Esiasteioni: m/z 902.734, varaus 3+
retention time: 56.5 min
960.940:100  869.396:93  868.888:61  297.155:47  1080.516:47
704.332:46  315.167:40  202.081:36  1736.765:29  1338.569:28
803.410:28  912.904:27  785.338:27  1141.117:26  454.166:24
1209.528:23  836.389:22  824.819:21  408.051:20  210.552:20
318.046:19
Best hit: NSLQNNDPSPATEEEGGYVHYQEK, probability 0.90
Elemental formula: C114H168N32O45 | Theoretical neutral mass: 2705.1841 Da | Matched intensity: 67% | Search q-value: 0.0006
Matched peaks: y5 = 704.332, y6 = 803.410, y9 = 1080.516, y15 = 1736.765, y15++ = 868.888, y17++ = 960.940, b2 = 202.081, b3 = 315.167, b3-H2O = 297.155, y15++ 13C = 869.396

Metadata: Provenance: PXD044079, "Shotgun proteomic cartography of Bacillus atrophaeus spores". This sample is of Bacillus atrophaeus ATCC 9372 origin. The sample: strain: ATCC 9372; material: spores; extract: SDS-PAGE single band, trypsin digest. Enzyme used for proteolysis: trypsin. Spectra were acquired on Q Exactive HF.